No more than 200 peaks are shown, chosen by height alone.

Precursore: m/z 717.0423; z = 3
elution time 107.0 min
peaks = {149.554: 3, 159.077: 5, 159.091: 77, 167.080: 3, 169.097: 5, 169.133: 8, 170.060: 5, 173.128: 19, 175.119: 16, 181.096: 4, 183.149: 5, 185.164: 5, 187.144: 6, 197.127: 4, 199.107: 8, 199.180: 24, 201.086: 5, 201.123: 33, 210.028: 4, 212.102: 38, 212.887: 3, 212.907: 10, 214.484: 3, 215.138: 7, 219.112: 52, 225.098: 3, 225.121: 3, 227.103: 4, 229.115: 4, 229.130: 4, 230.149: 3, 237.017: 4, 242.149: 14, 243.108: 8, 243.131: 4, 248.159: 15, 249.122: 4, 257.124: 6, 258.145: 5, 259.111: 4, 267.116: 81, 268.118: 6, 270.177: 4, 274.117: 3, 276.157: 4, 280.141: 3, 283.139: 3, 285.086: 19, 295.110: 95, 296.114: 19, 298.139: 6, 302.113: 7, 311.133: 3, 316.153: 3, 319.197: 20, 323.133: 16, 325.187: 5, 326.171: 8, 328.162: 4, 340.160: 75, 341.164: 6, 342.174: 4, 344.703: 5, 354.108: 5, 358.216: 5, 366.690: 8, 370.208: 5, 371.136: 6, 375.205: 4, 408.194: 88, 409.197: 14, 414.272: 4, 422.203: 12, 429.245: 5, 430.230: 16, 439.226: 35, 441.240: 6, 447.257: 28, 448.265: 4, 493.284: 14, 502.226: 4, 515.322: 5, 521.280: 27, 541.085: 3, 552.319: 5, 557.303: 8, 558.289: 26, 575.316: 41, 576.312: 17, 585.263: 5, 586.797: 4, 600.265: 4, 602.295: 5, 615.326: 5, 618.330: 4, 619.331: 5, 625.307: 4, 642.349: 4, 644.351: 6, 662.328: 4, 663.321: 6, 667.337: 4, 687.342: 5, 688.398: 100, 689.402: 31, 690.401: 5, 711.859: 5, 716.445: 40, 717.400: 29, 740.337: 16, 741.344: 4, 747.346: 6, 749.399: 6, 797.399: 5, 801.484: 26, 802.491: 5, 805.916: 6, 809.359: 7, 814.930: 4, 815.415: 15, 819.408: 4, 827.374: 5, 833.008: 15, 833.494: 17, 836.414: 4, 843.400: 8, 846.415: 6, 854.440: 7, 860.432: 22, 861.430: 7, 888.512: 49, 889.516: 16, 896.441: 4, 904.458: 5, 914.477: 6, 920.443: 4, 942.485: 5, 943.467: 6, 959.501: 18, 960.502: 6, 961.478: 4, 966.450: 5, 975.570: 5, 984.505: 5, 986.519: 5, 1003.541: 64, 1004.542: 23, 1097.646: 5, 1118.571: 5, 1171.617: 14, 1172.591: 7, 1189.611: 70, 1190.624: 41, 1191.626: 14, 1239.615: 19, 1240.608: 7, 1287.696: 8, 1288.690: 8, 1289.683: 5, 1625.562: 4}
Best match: YMLLPNQVWDSIIQQATK with an M+1 precursor [0.90]
Monoisotopic mass: 2147.1085 Da | Explained intensity: 68% | Bond coverage: 14 of 17 | Protein match: Exportin-1 (XPO1, O14980) | Precursor neutral mass: 2148.105 Da (M+1 peak)
Assigned peaks: 248.159 -> y2 | 319.197 -> y3 | 447.257 -> y4 | 575.316 -> y5 | 688.398 -> y6 | 344.703 -> y6^2+ | 801.484 -> y7 | 888.512 -> y8 | 1003.541 -> y9 | 1189.611 -> y10 | 295.110 -> b2 | 408.194 -> b3 | 521.280 -> b4 | 618.330 -> b5 | 860.432 -> b7 | 959.501 -> b8 | 230.149 -> y2-18 | 429.245 -> y4-18 | 430.230 -> y4-17 | 557.303 -> y5-18 | 558.289 -> y5-17 | 986.519 -> y9-17 | 1171.617 -> y10-18 | 1172.591 -> y10-17 | 586.797 -> y10-17^2+ | 805.916 -> y14-17^2+ | 984.505 -> y17-17^2+ | 843.400 -> b7-17 | 942.485 -> b8-17 | 267.116 -> a2 | 493.284 -> a4 | 173.128 -> int(SI-28) | 201.123 -> int(SI) | 212.102 -> int(PN) | 229.130 -> int(QQ-28) | 242.149 -> int(IQ) | 243.108 -> int(NQ) | 257.124 -> int(QQ) | 274.117 -> int(WD-28) | 302.113 -> int(WD) | 325.187 -> int(LPN) | 328.162 -> int(QQA) | 340.160 -> int(PNQ) | 358.216 -> int(MLL) | 370.208 -> int(IQQ) | 439.226 -> int(PNQV) | 502.226 -> int(WDSI) | 625.307 -> int(PNQVW) | 740.337 -> int(PNQVWD) | 159.091 -> Imm-W | 268.118 -> a2 isotope | 296.114 -> b2 isotope | 341.164 -> int(PNQ) isotope | 409.197 -> b3 isotope | 448.265 -> y4 isotope | 619.331 -> b5 isotope | 689.402 -> y6 isotope | 690.401 -> y6 2nd isotope | 741.344 -> int(PNQVWD) isotope | 802.491 -> y7 isotope | 861.430 -> b7 isotope | 889.516 -> y8 isotope | 960.502 -> b8 isotope | 1004.542 -> y9 isotope | 1190.624 -> y10 isotope | 1191.626 -> y10 2nd isotope

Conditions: organism=Homo sapiens. The sample: material: lung tissue; clinical group: adjacent non-malignant lung tissue; method: nanoLC-MS/MS, Q Exactive Plus, data-dependent, label-free. Digestion of the proteins employed trypsin. Frag. method: HCD.